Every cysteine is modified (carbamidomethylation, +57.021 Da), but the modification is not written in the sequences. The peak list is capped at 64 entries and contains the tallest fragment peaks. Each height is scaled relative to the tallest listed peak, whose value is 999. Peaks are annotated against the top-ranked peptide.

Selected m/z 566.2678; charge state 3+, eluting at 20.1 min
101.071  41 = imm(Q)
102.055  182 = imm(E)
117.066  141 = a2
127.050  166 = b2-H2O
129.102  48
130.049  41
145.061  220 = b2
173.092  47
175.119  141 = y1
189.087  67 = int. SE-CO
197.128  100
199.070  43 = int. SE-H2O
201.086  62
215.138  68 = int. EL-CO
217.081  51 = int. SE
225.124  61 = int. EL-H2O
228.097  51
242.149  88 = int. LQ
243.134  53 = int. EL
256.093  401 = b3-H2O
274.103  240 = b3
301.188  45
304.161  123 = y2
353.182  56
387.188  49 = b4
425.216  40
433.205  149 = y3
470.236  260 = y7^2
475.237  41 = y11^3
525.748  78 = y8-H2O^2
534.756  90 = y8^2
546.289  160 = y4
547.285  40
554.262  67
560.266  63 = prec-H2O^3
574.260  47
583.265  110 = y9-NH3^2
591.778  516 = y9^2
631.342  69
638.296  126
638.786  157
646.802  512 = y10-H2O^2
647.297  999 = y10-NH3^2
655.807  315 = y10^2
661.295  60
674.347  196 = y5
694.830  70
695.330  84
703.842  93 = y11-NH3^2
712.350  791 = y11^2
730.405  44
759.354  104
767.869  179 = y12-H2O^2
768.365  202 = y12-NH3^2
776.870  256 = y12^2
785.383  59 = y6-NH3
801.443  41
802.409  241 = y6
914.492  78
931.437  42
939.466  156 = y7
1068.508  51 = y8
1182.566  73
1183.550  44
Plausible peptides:
* GSELQNEHQQLEER, firm
Modified residues: none; Calculated mass: 1695.7812 Da; Error: +0.2 ppm; Neutral mass: 1695.782 Da

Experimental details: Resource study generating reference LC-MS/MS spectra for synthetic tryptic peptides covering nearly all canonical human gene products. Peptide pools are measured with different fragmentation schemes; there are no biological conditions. Conditions of this sample: run type: standard. Fragmentation was carried out by HCD. Source: synthetic peptides.